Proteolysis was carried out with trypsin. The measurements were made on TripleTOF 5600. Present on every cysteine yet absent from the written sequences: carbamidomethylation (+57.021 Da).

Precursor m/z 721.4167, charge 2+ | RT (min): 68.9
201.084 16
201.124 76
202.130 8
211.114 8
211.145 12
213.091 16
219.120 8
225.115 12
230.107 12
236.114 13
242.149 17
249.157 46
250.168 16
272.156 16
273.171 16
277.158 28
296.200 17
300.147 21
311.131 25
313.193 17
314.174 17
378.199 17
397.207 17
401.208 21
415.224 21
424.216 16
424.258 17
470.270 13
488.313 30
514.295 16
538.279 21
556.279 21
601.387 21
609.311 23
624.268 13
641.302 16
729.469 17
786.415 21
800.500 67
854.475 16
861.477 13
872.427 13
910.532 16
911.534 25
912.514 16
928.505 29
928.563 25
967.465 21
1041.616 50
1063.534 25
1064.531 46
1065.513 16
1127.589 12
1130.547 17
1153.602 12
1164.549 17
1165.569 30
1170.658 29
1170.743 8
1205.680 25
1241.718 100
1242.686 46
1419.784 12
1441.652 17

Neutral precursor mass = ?
Evaluating 2 × (m/z − 1.00728) gives 1440.819 Da.

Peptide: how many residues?
The peptide is 13 residues long.

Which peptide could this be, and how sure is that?
TVAELQAQLDLLK
Reliability: 99%

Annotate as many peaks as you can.
201.124 -> b2 | 272.156 -> b3 | 314.174 -> int. AEL | 401.208 -> b4 | 488.313 -> y4 | 514.295 -> b5 | 601.387 -> y5 | 729.469 -> y6 | 800.500 -> y7 | 910.532 -> y8-H2O | 911.534 -> y8-NH3 | 928.563 -> y8 | 1041.616 -> y9 | 1170.658 -> y10 | 1241.718 -> y11